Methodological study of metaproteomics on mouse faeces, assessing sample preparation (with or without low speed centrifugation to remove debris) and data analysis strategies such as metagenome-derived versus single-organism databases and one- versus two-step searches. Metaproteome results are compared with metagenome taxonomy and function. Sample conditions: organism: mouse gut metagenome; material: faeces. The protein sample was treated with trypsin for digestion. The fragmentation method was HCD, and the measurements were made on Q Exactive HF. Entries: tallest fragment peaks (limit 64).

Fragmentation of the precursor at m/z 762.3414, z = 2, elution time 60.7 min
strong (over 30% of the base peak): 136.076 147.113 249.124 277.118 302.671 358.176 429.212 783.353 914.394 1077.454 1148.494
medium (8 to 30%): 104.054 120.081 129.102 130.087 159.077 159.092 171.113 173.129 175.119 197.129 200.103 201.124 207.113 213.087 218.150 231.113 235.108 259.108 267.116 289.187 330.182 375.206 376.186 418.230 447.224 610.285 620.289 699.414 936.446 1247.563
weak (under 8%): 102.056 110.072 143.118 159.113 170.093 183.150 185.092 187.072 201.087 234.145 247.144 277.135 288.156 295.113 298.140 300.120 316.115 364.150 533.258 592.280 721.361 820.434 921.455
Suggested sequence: Q(+0.98)FVAFM(+15.99)YSDEAAK (99%)
PTMs: deamidation on Q1 and oxidation on M6
Elemental formula: C69H98N14O23S
Error: +2.1 ppm
Matched intensity: 67%
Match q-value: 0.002
Observed mass: 1522.668 Da
Stretches of unproven order: Q1-F2, F5-M6
Identified fragments: 102.056 is a1; 104.054 is imm M; 120.081 is imm F; 129.102 is y1-H2O; 130.087 is y1-NH3; 136.076 is imm Y; 143.118 is internal VA-CO; 147.113 is y1; 171.113 is internal VA; 201.087 is internal EA; 201.124 is y2-NH3; 218.150 is y2; 247.144 is internal FV; 249.124 is a2; 259.108 is b2-H2O; 267.116 is internal FM(+15.99)-CO; 277.118 is b2; 289.187 is y3; 295.113 is internal FM(+15.99); 316.115 is internal DEA; 358.176 is b3-H2O; 376.186 is b3; 418.230 is y4; 429.212 is b4-H2O; 447.224 is b4; 533.258 is y5; 620.289 is y6; 783.353 is y7; 1077.454 is y9; 1148.494 is y10; 1247.563 is y11